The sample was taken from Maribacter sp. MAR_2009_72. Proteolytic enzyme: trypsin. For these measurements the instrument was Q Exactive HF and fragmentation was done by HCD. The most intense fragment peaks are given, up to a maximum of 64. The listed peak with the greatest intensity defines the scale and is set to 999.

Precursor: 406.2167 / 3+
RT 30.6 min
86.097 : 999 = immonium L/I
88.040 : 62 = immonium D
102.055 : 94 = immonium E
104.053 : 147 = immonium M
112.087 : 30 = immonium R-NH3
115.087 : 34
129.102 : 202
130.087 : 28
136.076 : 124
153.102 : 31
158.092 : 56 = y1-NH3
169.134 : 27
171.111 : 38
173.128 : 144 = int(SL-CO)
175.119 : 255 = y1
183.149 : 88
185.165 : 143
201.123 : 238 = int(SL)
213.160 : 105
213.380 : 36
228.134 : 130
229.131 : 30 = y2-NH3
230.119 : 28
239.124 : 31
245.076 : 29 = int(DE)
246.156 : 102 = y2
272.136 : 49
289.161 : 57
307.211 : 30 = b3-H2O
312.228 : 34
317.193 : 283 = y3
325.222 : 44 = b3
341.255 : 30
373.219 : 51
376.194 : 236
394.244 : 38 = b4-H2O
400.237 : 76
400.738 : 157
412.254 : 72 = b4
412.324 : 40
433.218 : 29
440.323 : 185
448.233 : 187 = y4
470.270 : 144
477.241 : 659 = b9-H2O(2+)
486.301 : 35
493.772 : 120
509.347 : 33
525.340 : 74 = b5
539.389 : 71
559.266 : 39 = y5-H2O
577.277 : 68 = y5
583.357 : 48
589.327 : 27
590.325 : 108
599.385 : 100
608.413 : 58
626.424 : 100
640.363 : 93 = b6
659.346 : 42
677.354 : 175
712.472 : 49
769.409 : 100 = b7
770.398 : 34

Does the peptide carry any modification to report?
Modifications to report: none.

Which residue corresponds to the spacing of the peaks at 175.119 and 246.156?
Observed 71.037, residue mass 71.037, matched to alanine (A).

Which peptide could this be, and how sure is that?
KPVSLDEMAAR
Assignment confidence: 0.99
Apparently also in the isolation window: KVLVVSITSNR, 3+, precursor 405.92. Ions: y2 (289.16); b3 (341.26); y3 (376.19); b4 (440.32); b5 (539.39); y5 (590.33); b6 (626.42); y6 (677.35)